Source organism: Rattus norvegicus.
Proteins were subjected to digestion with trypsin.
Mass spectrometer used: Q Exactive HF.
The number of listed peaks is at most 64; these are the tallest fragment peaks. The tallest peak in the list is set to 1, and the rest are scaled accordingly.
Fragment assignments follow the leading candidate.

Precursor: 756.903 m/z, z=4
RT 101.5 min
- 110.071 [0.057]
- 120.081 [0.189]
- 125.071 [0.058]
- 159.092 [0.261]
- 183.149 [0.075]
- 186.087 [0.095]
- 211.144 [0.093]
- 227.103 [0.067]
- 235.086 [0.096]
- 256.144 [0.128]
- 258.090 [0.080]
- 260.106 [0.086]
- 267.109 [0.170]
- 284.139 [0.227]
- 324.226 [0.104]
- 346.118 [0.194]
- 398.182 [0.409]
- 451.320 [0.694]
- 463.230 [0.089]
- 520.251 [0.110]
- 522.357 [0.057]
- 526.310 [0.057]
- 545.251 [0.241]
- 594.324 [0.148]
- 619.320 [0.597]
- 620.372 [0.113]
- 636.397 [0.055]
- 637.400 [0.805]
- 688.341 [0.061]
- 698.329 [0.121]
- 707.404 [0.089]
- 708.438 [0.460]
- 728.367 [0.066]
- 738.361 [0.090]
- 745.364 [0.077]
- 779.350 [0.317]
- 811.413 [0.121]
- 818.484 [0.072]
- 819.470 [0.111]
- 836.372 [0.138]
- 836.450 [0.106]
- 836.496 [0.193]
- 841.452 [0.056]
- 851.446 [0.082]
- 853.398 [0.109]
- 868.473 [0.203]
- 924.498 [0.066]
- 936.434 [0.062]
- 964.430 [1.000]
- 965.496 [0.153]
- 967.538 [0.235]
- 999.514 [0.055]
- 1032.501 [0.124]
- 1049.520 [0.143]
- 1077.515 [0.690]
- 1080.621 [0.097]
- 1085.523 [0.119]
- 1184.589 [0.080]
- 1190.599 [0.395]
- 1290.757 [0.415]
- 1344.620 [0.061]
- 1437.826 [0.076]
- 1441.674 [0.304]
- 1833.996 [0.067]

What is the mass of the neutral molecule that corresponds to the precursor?
A neutral mass of 3023.583 Da follows from (m/z − 1.00728) × 4.

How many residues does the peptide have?
Residues: 23.

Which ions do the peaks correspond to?
451.320: y1; 637.400: y2; 708.438: y3; 836.496: y4; 967.538: y5; 1080.621: y6; 1290.757: y8; 1437.826: y9; 267.109: b2; 463.230: b4; 520.251: b5; 619.320: b6; 779.350: b7; 836.372: b8; 964.430: b9; 1077.515: b10; 1190.599: b11; 620.372: y2-NH3; 818.484: y4-H2O; 819.470: y4-NH3; 728.367: b13-H2O^2; 936.434: a9; 1049.520: a10; 183.149: IP-CO internal; 186.087: GQ internal; 211.144: IP internal; 227.103: EP internal; 256.144: PW-CO internal; 260.106: VC[Carbamidomethyl] internal; 284.139: PW internal; 324.226: IIP internal; 346.118: C[Carbamidomethyl]GQ internal; 398.182: PWN internal; 545.251: PWNF internal; 110.071: imm H; 120.081: imm F; 159.092: imm W

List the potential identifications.
HEPVGVC[Carbamidomethyl]GQIIPWNFPLLMQAWK[TMTpro] (near certain)

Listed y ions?
y1, y2, y3, y4, y5, y6, y8 and y9.

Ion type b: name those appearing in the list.
b2, b4, b5, b6, b7, b8, b9, b10 and b11.